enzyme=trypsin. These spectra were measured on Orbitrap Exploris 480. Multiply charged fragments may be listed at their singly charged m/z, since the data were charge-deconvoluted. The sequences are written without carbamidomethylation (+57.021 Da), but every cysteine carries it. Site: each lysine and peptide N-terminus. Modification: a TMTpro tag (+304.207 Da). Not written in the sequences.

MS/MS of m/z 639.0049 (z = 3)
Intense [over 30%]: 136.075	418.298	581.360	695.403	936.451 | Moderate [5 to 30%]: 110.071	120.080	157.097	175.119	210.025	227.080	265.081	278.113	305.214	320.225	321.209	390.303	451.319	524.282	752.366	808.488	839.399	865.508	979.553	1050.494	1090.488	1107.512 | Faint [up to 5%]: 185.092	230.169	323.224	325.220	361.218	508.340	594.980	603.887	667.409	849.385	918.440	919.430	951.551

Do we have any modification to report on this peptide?
No, nothing to report.

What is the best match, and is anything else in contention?
  IYNIGNPSNNYSVR: 99%

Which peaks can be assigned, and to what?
{"695.403": "b3", "936.451": "y8", "418.298": "b1", "136.075": "Imm-Y", "581.360": "b2", "839.399": "y7", "752.366": "y6", "1107.512": "y10", "175.119": "y1", "390.303": "a1", "1090.488": "y10-NH3", "1050.494": "y9", "865.508": "b5", "305.214": "tag ion", "808.488": "b4", "278.113": "int(YN)", "524.282": "y4", "157.097": "int(PS-CO)", "979.553": "b6", "667.409": "a3", "361.218": "y3", "918.440": "y8-H2O", "185.092": "int(PS)", "919.430": "y8-NH3", "951.551": "a6"}